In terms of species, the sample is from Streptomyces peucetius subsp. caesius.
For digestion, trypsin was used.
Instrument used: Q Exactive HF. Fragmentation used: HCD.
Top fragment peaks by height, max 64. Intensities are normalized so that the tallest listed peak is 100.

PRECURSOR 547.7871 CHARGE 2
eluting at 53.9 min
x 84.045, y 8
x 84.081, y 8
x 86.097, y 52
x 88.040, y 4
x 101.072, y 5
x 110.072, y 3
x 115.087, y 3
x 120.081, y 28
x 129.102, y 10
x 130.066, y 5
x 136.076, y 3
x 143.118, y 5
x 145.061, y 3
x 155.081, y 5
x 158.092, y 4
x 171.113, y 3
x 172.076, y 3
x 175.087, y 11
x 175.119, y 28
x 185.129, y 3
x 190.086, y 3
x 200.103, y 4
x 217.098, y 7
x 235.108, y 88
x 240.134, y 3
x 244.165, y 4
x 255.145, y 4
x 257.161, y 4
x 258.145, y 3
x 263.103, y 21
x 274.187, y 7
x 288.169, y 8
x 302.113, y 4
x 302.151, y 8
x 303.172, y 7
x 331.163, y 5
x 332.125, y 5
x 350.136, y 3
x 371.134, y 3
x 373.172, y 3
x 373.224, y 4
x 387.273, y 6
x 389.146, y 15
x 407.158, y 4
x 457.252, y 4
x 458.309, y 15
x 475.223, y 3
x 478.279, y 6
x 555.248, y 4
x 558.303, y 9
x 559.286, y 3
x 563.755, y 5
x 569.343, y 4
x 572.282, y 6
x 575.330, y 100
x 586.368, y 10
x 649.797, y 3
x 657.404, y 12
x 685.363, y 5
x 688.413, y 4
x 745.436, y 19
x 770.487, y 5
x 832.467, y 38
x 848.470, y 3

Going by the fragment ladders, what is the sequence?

The precursor is at m/z 547.7871, its charge is 2+, and its neutral mass is 1093.560 Da.

y-ion series, C-terminus onward, starting at 19.018 (water plus a proton):
y1 175.119: +156.101 = R
y2 274.187: +99.068 = V
y4 478.279: +204.092 = a gap that fits F + G (order open)
y5 575.330: +97.051 = P
y6 688.413: +113.083 = L/I
y7 745.436: +57.023 = G
y8 832.467: +87.031 = S
Subtract the last y ion from the whole peptide (MH+): 262.10 = a gap that fits D + F, or M + M (order open)

Stepping through the b ions from the N-terminus, beginning from a proton (1.007):
b2 263.103: +262.096 = a gap that fits D + F, or M + M (order open)
b3 350.136: +87.033 = S
b4 407.158: +57.022 = G

From these steps alone: <gap 262.096>SGLP<gap 204.092>VR. Mass does not tell L from I, so L stands for either.

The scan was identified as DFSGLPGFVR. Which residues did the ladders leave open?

- DF: calculated 262.095, observed 262.096
- GF: calculated 204.090, observed 204.092
The peptide's calculated mass is 1093.556 Da.

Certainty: very strong, 99%
Peak annotations:
575.330	y(5)
235.108	a(2)
86.097	imm L/I
832.467	y(8)
120.081	imm F
175.119	y(1)
263.103	b(2)
745.436	y(7)
389.146	b(4)-H2O
558.303	y(5)-NH3
288.169	y(5)(2+)
302.151	internal PGF
274.187	y(2)
478.279	y(4)
155.081	internal PG
332.125	b(3)-H2O
143.118	internal GL-CO
373.224	y(7)(2+)
407.158	b(4)
688.413	y(6)
88.040	a(1)
257.161	y(2)-NH3
158.092	y(1)-NH3
350.136	b(3)
240.134	internal SGL-H2O
171.113	internal GL
145.061	internal SG
258.145	internal SGL